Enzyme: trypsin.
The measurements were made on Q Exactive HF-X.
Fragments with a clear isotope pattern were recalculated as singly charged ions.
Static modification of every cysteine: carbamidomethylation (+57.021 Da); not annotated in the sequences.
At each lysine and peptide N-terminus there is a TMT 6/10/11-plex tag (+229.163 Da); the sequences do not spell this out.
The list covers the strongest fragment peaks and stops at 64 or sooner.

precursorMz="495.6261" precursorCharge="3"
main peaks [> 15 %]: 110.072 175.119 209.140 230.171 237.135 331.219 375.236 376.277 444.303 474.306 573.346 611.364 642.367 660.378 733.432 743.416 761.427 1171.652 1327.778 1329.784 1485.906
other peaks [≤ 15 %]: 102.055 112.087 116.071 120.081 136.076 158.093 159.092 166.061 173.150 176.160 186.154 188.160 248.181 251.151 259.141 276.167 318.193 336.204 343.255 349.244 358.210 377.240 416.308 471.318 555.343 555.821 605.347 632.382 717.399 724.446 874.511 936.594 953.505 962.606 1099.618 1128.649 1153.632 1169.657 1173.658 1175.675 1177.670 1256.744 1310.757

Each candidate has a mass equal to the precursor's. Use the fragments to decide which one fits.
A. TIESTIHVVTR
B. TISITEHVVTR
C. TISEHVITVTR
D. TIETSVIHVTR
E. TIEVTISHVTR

Answer: A

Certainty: secure
Interpreted peaks:
- immonium H, 110.072
- whole tag, 230.171
- y5, 611.364
- y4, 474.306
- b5, 761.427
- y1, 175.119
- y3, 375.236
- b3, 573.346
- b4, 660.378
- b5-18, 743.416
- b2, 444.303
- internal HV-28, 209.140
- internal HV, 237.135
- b1, 331.219
- a5, 733.432
- b4-18, 642.367
- y2-17, 259.141
- b8^2, 555.821
- y1-17, 158.093
- y6, 724.446
- immonium E, 102.055
- b6, 874.511
- y2, 276.167
- immonium R-17, 112.087
- a4, 632.382
- b10, 1310.757
- y3-17, 358.210
- internal HVV, 336.204
- internal IH, 251.151
- a2, 416.308